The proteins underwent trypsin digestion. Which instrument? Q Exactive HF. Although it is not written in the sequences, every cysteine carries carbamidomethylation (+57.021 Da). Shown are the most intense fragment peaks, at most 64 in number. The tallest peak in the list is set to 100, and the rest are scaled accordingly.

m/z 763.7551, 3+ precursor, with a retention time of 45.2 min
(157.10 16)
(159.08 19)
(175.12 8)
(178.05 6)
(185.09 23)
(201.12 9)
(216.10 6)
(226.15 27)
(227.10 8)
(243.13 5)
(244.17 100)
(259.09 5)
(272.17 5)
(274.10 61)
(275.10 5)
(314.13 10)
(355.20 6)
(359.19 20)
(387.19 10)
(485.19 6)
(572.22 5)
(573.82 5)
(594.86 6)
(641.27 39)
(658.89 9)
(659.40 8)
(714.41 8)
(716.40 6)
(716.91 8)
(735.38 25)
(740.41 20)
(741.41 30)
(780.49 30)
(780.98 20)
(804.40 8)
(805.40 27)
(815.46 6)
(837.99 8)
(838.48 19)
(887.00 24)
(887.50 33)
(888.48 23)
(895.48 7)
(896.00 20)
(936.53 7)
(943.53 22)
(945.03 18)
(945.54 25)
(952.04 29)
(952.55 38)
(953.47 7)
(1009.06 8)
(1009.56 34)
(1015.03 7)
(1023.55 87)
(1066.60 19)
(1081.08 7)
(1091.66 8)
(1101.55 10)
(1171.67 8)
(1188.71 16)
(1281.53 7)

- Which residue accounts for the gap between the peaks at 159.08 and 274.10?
  For a gap of 115.02, the match is aspartate (D), with residue mass 115.03.

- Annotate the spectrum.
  [(159.08, "b2"), (226.15, "y2-H2O"), (227.10, "EP internal"), (243.13, "LE internal"), (244.17, "y2"), (274.10, "b3"), (355.20, "y3-H2O"), (359.19, "a4"), (387.19, "b4"), (594.86, "y11 2+"), (780.49, "y14 2+"), (837.99, "y15 2+"), (887.00, "y16-NH3 2+"), (887.50, "y16-NH3 2+ 13C"), (943.53, "y17-NH3 2+"), (952.04, "y17 2+"), (952.55, "y17 2+ 13C"), (1015.03, "b19-NH3 2+"), (1023.55, "b19 2+"), (1091.66, "y10"), (1101.55, "b10"), (1171.67, "y11-NH3"), (1188.71, "y11")]

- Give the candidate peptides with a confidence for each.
  SADILDDSRKPPAIRPALEPK
Assignment confidence: very high
Other possibilities: none found

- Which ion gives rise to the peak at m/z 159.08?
  Ion b2 is the peak at m/z 159.08: the first 2 residues (SA), charge 1+.

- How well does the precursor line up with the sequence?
  A theoretical m/z of 763.7569 puts the error at -2.3 ppm.